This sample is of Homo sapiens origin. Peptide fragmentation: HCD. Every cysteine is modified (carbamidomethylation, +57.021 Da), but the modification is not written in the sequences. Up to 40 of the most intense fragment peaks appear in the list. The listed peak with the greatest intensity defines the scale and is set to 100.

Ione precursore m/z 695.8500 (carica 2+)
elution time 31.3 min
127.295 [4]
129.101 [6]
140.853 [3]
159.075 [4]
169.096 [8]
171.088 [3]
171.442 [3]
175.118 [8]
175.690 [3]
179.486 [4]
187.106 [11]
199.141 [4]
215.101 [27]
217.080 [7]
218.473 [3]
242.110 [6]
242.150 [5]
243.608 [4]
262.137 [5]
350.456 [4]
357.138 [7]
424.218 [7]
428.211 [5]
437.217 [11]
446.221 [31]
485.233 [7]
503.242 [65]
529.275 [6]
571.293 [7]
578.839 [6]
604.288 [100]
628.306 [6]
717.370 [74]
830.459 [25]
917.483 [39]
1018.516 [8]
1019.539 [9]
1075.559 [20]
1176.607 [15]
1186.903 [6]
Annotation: 262.137 -> y2 +DK | 446.221 -> y4 +PS | 503.242 -> y5 +G | 604.288 -> y6 +T | 717.370 -> y7 +I | 830.459 -> y8 +L | 917.483 -> y9 +S | 1018.516 -> y10 +T | 1075.559 -> y11 +G | 1176.607 -> y12 +T | 215.101 -> b2 +VD | 129.101 -> y1-H2O | 428.211 -> y4-H2O | 485.233 -> y5-H2O | 529.275 -> y11-H2O++ | 187.106 -> a2 | 159.075 -> int TG | 217.080 -> int DT | 242.110 -> int GPS | 357.138 -> int GPSD
ID: VDTGTSLITGPSDK (99%)
Molecular formula: C58H99N15O24 | Mass error: -9.6 ppm | Explained intensity: 81% | Cleavages seen: 10 of 13 | Protein: Cathepsin E (CTSE, P14091) | Position in protein: 280-293 | Species: Homo sapiens | Observed mass: 1389.685 Da | Residues whose order the peaks leave open: V1-D2, P11-S12, D13-K14